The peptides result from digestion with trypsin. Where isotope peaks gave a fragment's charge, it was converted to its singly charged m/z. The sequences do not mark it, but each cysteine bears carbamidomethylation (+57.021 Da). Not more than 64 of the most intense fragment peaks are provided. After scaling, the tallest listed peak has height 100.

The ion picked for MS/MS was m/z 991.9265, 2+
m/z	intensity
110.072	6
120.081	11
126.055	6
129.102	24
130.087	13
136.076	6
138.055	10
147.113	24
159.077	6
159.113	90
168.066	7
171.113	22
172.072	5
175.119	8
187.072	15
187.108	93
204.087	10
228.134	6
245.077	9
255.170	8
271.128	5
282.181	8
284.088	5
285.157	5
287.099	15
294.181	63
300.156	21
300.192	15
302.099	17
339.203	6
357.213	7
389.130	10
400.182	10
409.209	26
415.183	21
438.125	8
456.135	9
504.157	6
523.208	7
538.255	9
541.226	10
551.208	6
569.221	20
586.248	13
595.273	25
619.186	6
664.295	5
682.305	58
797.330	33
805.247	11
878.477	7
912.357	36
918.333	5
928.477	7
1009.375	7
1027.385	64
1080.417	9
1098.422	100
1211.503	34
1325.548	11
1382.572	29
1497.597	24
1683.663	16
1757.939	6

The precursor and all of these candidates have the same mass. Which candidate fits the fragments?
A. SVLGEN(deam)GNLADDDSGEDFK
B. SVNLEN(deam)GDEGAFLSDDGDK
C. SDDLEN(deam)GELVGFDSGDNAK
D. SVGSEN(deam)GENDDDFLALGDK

Answer: A
How many b and y ions match? 18 for A, 3 for B, 1 for C and 3 for D.

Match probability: 0.99
Fragment ions: y10 1098.422, b2 187.108, a2 159.113, y9 1027.385, y2 294.181, y6 682.305, y8 912.357, y11 1211.503, y7 797.330, y13 1382.572, y3 409.209, y5 595.273, y1 147.113, y14 1497.597, y1-H2O 129.102, int(LG) 171.113, int(LGE) 300.156, int(LGEN(deam)) 415.183, int(GEN(deam)) 302.099, y16 1683.663, int(GE) 187.072, b3 300.192, int(N(deam)GN) 287.099, y1-NH3 130.087, imm. F 120.081, y12 1325.548, int(DSGE) 389.130, int(N(deam)GNL) 400.182, y10-H2O 1080.417, y4 538.255, int(EN(deam)) 245.077, b3-H2O 282.181, y9-H2O 1009.375, b4 357.213, b4-H2O 339.203, int(GE-CO) 159.077, int(NL) 228.134, int(GEN(deam)-H2O) 284.088, int(GN) 172.072, y6-H2O 664.295, int(GNL) 285.157